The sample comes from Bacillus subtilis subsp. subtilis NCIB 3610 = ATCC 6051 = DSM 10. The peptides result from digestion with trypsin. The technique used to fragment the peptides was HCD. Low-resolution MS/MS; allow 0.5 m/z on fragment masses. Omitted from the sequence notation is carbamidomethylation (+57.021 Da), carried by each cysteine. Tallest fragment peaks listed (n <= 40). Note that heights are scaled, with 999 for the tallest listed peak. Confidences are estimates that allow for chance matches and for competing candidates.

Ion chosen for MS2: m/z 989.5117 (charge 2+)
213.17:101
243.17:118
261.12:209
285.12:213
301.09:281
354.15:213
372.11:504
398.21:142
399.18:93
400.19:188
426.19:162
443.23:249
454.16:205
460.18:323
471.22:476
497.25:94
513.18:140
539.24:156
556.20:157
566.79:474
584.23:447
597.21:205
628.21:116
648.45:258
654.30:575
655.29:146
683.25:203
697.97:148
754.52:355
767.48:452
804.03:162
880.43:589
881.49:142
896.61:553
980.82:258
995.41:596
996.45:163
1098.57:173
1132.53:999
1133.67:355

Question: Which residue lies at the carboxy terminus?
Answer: Arginine, symbol R.

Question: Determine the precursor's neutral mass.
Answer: 1977.009 Da = 2 × (m/z − 1.00728).

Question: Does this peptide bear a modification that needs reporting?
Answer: None.

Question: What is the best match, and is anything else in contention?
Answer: ADGQVLVYHDIIGHGVER (very high)

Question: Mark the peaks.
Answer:
- b4-H2O, 354.15
- b4, 372.11
- a5 or y4-NH3, 443.23
- b5-NH3, 454.16
- y4, 460.18
- b5, 471.22
- a6, 556.20
- y10^2, 566.79
- b6, 584.23
- y5, 597.21
- y11^2, 648.45
- y6, 654.30
- b7, 683.25
- y12^2, 697.97
- y13^2, 754.52
- y7, 767.48
- y14^2, 804.03
- y8, 880.43
- y8 13C, 881.49
- y16^2, 896.61
- y9, 995.41
- y9 13C, 996.45
- b10, 1098.57
- y10, 1132.53
- y10 13C, 1133.67

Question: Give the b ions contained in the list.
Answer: b4, b5, b6, b7 and b10.

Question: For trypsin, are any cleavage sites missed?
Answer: No site was missed.

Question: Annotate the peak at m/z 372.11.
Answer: m/z 372.11 represents b4, namely the first 4 residues (ADGQ), charge 1+.